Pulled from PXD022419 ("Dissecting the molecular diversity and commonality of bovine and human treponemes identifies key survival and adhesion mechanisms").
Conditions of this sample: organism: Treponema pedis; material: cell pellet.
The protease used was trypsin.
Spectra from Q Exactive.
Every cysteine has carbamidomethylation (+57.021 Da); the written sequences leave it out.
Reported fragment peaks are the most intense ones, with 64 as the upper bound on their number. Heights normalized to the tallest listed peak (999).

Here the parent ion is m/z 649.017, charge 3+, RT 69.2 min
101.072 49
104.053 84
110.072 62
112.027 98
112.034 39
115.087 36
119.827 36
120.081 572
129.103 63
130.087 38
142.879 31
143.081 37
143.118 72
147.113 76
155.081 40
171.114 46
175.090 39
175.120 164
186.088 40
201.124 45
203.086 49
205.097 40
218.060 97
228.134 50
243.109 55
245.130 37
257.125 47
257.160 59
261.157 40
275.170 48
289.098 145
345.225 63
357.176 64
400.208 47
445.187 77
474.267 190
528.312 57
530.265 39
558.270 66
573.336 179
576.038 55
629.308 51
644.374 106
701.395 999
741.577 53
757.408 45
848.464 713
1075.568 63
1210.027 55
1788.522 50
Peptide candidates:
#1 MANQIAVAANLFGAVEAVR - very strong
Mods: none
Chemical formula: C85H141N25O25S
Theoretical neutral mass: 1944.0251 Da
Backbone bonds with an ion: 11 of 18
Observed mass: 1944.029 Da
Peak identities:
101.072 49 "immonium Q"
104.053 84 "immonium M"
110.072 62 "n/a"
112.027 98 "n/a"
112.034 39 "n/a"
115.087 36 "int. AA-CO"
119.827 36 "n/a"
120.081 572 "immonium F"
129.103 63 "n/a"
130.087 38 "n/a"
142.879 31 "n/a"
143.081 37 "int. AA"
143.118 72 "int. AV-CO"
147.113 76 "n/a"
155.081 40 "n/a"
171.114 46 "int. AV"
175.090 39 "a2"
175.120 164 "y1"
186.088 40 "int. AN"
201.124 45 "n/a"
203.086 49 "b2"
205.097 40 "int. FG"
218.060 97 "n/a"
228.134 50 "int. NL"
243.109 55 "int. NQ"
245.130 37 "n/a"
257.125 47 "int. AAN"
257.160 59 "y2-NH3"
261.157 40 "n/a"
275.170 48 "n/a"
289.098 145 "n/a"
345.225 63 "y3"
357.176 64 "int. GAVE"
400.208 47 "n/a"
445.187 77 "b4"
474.267 190 "y4"
528.312 57 "n/a"
530.265 39 "n/a"
558.270 66 "b5"
573.336 179 "y5"
576.038 55 "n/a"
629.308 51 "b6"
644.374 106 "y6"
701.395 999 "y7"
741.577 53 "n/a"
757.408 45 "n/a"
848.464 713 "y8"
1075.568 63 "n/a"
1210.027 55 "n/a"
1788.522 50 "n/a"